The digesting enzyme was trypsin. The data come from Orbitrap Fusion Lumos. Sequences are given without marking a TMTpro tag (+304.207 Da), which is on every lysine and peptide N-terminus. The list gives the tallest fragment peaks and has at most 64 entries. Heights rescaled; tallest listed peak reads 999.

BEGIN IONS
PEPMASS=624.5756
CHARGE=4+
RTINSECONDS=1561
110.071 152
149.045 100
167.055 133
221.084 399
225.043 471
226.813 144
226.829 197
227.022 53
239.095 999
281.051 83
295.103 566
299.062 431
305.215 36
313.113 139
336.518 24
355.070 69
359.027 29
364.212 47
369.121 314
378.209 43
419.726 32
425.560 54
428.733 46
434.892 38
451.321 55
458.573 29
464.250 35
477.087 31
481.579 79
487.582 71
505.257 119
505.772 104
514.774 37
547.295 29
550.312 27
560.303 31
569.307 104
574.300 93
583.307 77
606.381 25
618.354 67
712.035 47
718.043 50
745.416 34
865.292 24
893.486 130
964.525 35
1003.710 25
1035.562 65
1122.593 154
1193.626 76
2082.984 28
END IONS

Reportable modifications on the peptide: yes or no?
No reportable modification.

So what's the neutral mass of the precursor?
2494.273 Da = 4 × (m/z − 1.00728).

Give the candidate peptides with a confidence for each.
GAAGGHTATHHASAAPARPQPVE (very strong)

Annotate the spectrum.
110.071,H immonium
305.215,cleaved tag
378.209,b6^2
419.726,b7-H2O^2
428.733,b7^2
434.892,b11^3
458.573,b12^3
464.250,b8^2
487.582,b13^3
505.772,b9-H2O^2
514.774,b9^2
550.312,int. PARPQ
574.300,b10-H2O^2
583.307,b10^2
618.354,b5
712.035,y22^3
718.043,b20^3
893.486,y8
964.525,y9
1035.562,y10
1122.593,y11
1193.626,y12